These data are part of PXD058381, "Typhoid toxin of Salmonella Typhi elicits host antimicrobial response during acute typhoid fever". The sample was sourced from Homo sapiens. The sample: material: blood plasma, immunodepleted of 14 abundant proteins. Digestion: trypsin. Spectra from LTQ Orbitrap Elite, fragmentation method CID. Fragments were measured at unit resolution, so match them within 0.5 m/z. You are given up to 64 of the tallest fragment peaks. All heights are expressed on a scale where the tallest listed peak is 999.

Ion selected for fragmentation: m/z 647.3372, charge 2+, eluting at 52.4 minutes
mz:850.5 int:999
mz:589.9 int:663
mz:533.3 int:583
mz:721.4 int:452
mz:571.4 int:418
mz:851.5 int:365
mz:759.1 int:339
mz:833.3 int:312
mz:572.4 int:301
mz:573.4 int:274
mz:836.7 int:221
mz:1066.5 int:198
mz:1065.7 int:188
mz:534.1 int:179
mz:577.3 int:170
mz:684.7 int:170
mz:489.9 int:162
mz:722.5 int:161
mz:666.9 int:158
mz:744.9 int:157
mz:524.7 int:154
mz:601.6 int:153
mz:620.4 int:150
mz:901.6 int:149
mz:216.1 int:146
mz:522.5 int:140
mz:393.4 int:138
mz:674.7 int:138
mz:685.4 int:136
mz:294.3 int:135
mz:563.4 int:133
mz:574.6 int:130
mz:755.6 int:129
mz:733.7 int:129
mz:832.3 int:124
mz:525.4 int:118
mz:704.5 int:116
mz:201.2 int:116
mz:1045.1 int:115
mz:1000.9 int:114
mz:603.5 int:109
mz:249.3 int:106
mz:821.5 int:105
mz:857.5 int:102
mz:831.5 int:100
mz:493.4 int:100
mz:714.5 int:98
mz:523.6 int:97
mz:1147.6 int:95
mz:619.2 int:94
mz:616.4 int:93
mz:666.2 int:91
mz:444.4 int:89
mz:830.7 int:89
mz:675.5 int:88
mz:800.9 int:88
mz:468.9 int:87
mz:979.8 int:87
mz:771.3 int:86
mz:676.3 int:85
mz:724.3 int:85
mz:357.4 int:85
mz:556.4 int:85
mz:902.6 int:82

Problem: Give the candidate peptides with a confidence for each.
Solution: DLSKEAQEVFK
Match probability: 99%

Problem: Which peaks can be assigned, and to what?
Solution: y7 850.5, y10^2 589.9, y9^2 533.3, y6 721.4, y7 iso1 851.5, y9 1065.7, y8^2 489.9, y6 iso1 722.5, b8 901.6, y4 522.5, y3 393.4, y2 294.3, y6-NH3 704.5, a2 201.2, b10 1147.6, a6 616.4, b4 444.4, b5-NH3 556.4, b8 iso1 902.6

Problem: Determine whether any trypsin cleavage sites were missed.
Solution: Cleavage was missed after K4, for a total of 1.

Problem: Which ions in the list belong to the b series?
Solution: b4, b8 and b10.

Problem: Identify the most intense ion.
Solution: m/z 850.5 is identified as y7, representing the last 7 residues (EAQEVFK), charge 1+.